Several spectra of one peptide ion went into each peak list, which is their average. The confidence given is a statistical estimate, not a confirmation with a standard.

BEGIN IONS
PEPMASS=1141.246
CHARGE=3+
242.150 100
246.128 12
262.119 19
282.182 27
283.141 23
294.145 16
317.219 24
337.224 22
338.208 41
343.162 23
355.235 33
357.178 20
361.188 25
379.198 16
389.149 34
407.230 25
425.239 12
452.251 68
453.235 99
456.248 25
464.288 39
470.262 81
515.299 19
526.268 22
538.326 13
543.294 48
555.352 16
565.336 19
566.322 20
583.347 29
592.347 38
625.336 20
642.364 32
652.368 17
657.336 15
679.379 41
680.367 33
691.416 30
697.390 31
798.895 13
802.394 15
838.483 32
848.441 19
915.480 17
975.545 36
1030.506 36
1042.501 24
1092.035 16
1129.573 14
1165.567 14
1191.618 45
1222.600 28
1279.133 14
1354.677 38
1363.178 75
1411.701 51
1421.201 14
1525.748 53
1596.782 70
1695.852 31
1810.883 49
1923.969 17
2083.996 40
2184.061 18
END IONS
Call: QILDLNPALNFVC(cam)IDVANGYSEHFVQFVAK
Probability: 99%
Chemical formula: C157H237N39O45S
Monoisotopic mass: 3420.7176 Da
Matched intensity: 83%
Protein match: GMP reductase (guaC, P60560)
Residues: 115-144
Organism: Escherichia coli
Residues whose order the peaks leave open: Q1-I2, P7-A8, S21-E22, V28-K30
Identified fragments:
242.150 → b2
262.119 → NF internal
282.182 → PAL internal
283.141 → NPA internal
317.219 → y3
337.224 → b3-H2O
338.208 → b3-NH3
343.162 → DLN internal
355.235 → b3
361.188 → NFV internal
389.149 → C(cam)ID internal
452.251 → b4-H2O
453.235 → b4-NH3
456.248 → LDLN internal
464.288 → y4
470.262 → b4
543.294 → PALNF internal
555.352 → a5
565.336 → b5-H2O
566.322 → b5-NH3
583.347 → b5
592.347 → y5
642.364 → PALNFV internal
679.379 → b6-H2O
680.367 → b6-NH3
691.416 → y6
697.390 → b6
798.895 → y14++
838.483 → y7
975.545 → y8
1042.501 → y18++
1092.035 → y19++
1165.567 → y20++
1191.618 → y10
1222.600 → y21++
1279.133 → y22++
1354.677 → y11
1363.178 → y24++
1411.701 → y12
1525.748 → y13
1596.782 → y14
1695.852 → y15
1810.883 → y16
1923.969 → y17
2083.996 → y18

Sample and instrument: Organism of origin: Escherichia coli. Method used for fragmentation: HCD.